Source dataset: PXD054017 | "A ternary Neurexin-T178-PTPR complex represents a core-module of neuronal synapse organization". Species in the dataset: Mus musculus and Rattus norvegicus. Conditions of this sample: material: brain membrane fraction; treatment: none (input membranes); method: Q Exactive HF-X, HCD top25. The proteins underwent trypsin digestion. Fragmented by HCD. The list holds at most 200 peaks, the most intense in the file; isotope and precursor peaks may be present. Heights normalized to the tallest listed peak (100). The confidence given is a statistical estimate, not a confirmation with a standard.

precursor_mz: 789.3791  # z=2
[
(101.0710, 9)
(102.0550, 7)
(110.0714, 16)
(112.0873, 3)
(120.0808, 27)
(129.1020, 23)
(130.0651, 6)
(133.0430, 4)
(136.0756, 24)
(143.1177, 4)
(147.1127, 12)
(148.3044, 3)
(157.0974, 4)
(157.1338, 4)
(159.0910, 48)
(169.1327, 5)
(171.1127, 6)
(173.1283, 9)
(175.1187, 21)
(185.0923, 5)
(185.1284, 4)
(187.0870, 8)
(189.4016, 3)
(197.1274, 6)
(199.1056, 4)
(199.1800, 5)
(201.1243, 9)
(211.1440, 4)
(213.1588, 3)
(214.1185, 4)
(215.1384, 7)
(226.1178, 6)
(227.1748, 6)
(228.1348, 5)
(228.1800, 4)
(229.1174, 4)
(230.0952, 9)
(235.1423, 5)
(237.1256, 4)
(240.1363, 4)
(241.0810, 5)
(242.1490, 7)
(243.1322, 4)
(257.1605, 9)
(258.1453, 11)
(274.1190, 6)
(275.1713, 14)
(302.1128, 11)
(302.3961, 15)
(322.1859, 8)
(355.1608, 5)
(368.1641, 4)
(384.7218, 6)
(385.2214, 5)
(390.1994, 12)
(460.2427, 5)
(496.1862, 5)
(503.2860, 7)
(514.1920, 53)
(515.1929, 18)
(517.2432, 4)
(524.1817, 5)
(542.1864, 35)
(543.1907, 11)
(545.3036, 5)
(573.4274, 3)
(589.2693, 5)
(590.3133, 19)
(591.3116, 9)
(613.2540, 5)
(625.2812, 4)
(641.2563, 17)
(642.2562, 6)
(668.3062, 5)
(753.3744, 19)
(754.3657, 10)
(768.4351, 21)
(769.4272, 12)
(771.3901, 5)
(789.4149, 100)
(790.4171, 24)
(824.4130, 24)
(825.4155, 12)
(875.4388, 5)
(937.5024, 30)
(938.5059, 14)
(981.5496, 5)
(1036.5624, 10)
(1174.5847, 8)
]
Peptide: (pyro)-QEDWVLAYSLDQK
Estimated probability: 99%
Other candidates: nothing close
Elemental formula: C72H104N16O24; Theoretical neutral mass: 1576.7409 Da; Share of listed intensity explained: 49%; Backbone bonds with an ion: 10 of 12; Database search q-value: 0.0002; Measured neutral mass: 1576.744 Da; Order not shown by the fragments: Q1-E2, D3-W4
Interpreted peaks: 514.1920 = a4 | 159.0910 = immonium W | 542.1864 = b4 | 937.5024 = y8 | 824.4130 = y7 | 136.0756 = immonium Y | 129.1020 = y1-18 | 590.3133 = y5 | 753.3744 = y6 | 515.1929 = a4 M+1 | 641.2563 = b5 | 938.5059 = y8 M+1 | 275.1713 = y2 | 390.1994 = y3 | 147.1127 = y1 | 825.4155 = y7 M+1 | 543.1907 = b4 M+1 | 258.1453 = y2-17 | 754.3657 = y6 M+1 | 1036.5624 = y9 | 101.0710 = immonium Q | 257.1605 = y2-18 | 591.3116 = y5 M+1 | 102.0550 = immonium E | 503.2860 = y4 | 642.2562 = b5 M+1 | 524.1817 = b4-18 | 241.0810 = b2 | 613.2540 = a5 | 460.2427 = y8-18^2